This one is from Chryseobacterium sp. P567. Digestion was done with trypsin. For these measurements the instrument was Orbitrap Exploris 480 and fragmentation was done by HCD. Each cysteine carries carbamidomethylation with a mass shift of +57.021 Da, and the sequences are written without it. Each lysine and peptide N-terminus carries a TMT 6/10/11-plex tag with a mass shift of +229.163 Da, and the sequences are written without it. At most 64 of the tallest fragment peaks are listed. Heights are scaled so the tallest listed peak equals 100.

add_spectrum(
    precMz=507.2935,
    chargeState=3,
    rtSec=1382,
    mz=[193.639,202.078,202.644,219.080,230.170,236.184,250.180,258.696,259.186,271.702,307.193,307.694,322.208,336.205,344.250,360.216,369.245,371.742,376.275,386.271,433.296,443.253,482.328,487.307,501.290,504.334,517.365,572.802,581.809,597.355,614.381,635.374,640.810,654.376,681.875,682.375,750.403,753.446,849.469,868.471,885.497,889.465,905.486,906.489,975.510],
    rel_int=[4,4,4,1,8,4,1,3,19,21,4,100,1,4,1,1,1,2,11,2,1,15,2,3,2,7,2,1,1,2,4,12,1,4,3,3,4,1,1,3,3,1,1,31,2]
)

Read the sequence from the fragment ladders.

Precursor m/z 507.2935, charge 3+, neutral mass 1518.859 Da.

In the y series, reading runs from the C-terminus and begins at water plus a proton (19.018):
y1 376.275: +357.257 = K(+229.16)
y2 504.334: +128.059 = Q
y3 635.374: +131.040 = M
y4 750.403: +115.029 = D
y5 849.469: +99.066 = V
y6 906.489: +57.020 = G
Interval from the last y ion to the full peptide (MH+): 613.38 = a gap (residues unknown)

The b ions, taken from the N-terminus, build up from a proton (1.007):
b1 386.271: +385.264 = R with the terminal +229.16
b3 614.381: +228.110 = maybe D + L/I, or E + V, or M + P; order not shown
b(n) 885.497: +271.116 = maybe D + R; order not shown
Step from the last b ion to MH+ less water: 616.36 = a gap (residues unknown)

From these steps alone: R[228.110]GVDMQK.

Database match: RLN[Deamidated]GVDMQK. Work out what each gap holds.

228.110: LN[Deamidated], 228.111 by calculation
Its calculated mass is 1518.859 Da, and the precursor gives 1518.859.

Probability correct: 99%
Fragment matches: y1 376.275; y2 504.334; y3 635.374; y4 750.403; y5 849.469; y6 906.489; b1 386.271; b1^2+ 193.639; b2^2+ 250.180; b3 614.381; b3^2+ 307.694; b4^2+ 336.205; b6 885.497; b6^2+ 443.253; b8^2+ 572.802; y2-NH3 487.307; y6-NH3 889.465; b2-NH3 482.328; b3-NH3 597.355; b4-NH3 654.376; b5-NH3 753.446; b6-NH3 868.471; prec-H2O^3+ 501.290; tag ion 230.170